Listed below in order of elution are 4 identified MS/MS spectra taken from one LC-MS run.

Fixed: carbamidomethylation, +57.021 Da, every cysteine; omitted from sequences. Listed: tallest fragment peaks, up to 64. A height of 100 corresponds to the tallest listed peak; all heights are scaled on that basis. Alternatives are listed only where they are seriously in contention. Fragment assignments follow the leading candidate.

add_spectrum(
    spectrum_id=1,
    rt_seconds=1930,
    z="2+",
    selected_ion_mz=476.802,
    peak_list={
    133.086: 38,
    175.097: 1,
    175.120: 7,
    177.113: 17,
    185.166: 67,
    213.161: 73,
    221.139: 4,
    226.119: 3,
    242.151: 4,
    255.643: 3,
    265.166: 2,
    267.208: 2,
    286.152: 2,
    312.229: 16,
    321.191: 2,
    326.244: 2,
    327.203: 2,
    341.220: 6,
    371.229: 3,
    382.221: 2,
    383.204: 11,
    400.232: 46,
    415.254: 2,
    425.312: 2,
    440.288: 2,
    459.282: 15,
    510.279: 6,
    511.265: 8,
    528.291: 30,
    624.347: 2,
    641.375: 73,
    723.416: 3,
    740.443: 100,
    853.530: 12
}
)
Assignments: 175.120 = y1, 400.232 = y3, 528.291 = y4, 641.375 = y5, 321.191 = y5(2+), 740.443 = y6, 853.530 = y7, 213.161 = b2, 312.229 = b3, 425.312 = b4, 286.152 = y2-17, 382.221 = y3-18, 383.204 = y3-17, 510.279 = y4-18, 511.265 = y4-17, 624.347 = y5-17, 723.416 = y6-17, 185.166 = a2, 226.119 = int(QP), 242.151 = int(LQ), 326.244 = int(LVL), 341.220 = int(VLQ)
Leading candidate: VLVLQPQR
Posterior probability: 0.99
Runners-up: none
Modified residues: none
Molecular formula: C43H77N13O11
Monoisotopic mass: 951.5866 Da
Measured neutral mass: 951.589 Da

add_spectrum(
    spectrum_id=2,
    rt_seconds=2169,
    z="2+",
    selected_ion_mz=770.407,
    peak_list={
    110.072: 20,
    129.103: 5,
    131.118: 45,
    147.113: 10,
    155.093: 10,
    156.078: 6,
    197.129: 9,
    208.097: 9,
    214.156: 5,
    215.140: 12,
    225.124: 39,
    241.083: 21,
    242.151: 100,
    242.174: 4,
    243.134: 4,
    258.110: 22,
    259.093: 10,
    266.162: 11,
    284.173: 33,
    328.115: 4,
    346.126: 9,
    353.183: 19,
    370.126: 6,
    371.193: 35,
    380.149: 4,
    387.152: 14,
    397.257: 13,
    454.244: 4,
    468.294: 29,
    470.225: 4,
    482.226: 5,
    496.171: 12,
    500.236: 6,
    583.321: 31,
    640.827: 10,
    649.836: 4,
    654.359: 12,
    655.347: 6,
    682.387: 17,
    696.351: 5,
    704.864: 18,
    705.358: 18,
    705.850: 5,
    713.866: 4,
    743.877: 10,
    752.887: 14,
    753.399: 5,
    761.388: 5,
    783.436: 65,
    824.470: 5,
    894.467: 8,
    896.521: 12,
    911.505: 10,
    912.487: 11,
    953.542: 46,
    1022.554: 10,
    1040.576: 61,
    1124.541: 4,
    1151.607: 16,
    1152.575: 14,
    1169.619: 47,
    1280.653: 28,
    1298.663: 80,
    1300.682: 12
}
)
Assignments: 147.113 = y1, 284.173 = y2, 397.257 = y3, 468.294 = y4, 583.321 = y5, 682.387 = y6, 783.436 = y7, 896.521 = y8, 953.542 = y9, 1040.576 = y10, 1169.619 = y11, 1298.663 = y12, 649.836 = y12(2+), 713.866 = y13(2+), 242.151 = b2, 371.193 = b3, 500.236 = b4, 129.103 = y1-18, 266.162 = y2-18, 1151.607 = y11-18, 1280.653 = y12-18, 640.827 = y12-18(2+), 704.864 = y13-18(2+), 225.124 = b2-17, 353.183 = b3-18, 482.226 = b4-18, 214.156 = a2, 197.129 = int(LT-18), 215.140 = int(LT), 241.083 = int(EE-18), 258.110 = int(QE), 259.093 = int(EE), 328.115 = int(EES-18), 346.126 = int(EES), 387.152 = int(QEE), 110.072 = imm. H
Leading candidate: LQEESGLTVDALHK
Posterior probability: 0.99
Runners-up: none
Modified residues: none
Molecular formula: C66H110N18O24
Monoisotopic mass: 1538.7940 Da
Measured neutral mass: 1538.799 Da

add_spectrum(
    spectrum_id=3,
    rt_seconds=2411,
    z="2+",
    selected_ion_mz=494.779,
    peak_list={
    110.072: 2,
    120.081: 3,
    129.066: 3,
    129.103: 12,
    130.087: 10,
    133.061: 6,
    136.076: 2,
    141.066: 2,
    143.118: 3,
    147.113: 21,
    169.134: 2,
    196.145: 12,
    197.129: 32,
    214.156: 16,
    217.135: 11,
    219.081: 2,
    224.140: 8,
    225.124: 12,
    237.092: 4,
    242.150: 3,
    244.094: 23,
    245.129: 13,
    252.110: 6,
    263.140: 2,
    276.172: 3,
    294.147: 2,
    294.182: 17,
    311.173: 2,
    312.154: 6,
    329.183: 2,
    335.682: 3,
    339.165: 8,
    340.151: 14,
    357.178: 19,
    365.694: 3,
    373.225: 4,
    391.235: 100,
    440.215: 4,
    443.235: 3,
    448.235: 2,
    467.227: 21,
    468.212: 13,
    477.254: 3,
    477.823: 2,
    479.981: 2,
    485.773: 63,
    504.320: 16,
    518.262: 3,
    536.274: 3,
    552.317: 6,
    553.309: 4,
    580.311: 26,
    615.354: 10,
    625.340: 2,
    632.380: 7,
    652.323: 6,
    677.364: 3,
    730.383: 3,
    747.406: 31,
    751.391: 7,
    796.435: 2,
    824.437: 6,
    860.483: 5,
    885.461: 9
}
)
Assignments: 147.113 = y1, 294.182 = y2, 391.235 = y3, 504.320 = y4, 632.380 = y5, 747.406 = y6, 860.483 = y7, 242.150 = b2, 357.178 = b3, 129.103 = y1-18, 130.087 = y1-17, 276.172 = y2-18, 373.225 = y3-18, 615.354 = y5-17, 730.383 = y6-17, 365.694 = y6-17(2+), 224.140 = b2-18, 225.124 = b2-17, 339.165 = b3-18, 340.151 = b3-17, 467.227 = b4-18, 468.212 = b4-17, 580.311 = b5-18, 677.364 = b6-18, 824.437 = b7-18, 214.156 = a2, 329.183 = a3, 485.773 = parent-18(2+), 217.135 = int(PF-28), 244.094 = int(DQ), 245.129 = int(PF), 120.081 = imm. F
Leading candidate: QLDQIPFK
Posterior probability: 0.99
Runners-up: none
Modified residues: none
Molecular formula: C46H73N11O13
Monoisotopic mass: 987.5389 Da
Measured neutral mass: 987.543 Da

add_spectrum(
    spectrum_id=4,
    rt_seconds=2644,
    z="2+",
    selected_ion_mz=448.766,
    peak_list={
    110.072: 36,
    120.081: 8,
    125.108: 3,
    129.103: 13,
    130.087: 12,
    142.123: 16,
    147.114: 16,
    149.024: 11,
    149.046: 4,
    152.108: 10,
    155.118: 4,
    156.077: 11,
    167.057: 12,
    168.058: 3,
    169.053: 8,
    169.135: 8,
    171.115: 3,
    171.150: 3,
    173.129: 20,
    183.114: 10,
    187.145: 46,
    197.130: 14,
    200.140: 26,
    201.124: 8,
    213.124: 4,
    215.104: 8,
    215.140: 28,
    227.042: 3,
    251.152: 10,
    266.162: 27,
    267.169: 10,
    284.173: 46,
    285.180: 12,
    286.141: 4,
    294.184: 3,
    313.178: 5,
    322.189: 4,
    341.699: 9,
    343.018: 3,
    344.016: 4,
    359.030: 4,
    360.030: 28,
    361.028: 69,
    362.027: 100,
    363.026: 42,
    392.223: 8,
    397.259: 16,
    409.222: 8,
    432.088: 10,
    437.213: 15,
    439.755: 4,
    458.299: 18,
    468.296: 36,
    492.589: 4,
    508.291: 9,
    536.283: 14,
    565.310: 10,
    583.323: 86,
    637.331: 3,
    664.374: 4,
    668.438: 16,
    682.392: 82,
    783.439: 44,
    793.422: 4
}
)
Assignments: 147.114 = y1, 284.173 = y2, 397.259 = y3, 468.296 = y4, 583.323 = y5, 682.392 = y6, 341.699 = y6(2+), 783.439 = y7, 392.223 = y7(2+), 215.140 = b2, 129.103 = y1-18, 130.087 = y1-17, 266.162 = y2-18, 565.310 = y5-18, 197.130 = b2-18, 187.145 = a2, 173.129 = int(TV-28), 183.114 = int(TV-18), 201.124 = int(TV), 215.104 = int(VD), 251.152 = int(LH), 286.141 = int(VDA), 322.189 = int(ALH), 437.213 = int(DALH), 110.072 = imm. H
Leading candidate: LTVDALHK
Posterior probability: 0.99
Runners-up: none
Modified residues: none
Molecular formula: C40H69N11O12
Monoisotopic mass: 895.5127 Da
Measured neutral mass: 895.517 Da

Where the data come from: Source organism: Homo sapiens. Ions fragmented via HCD.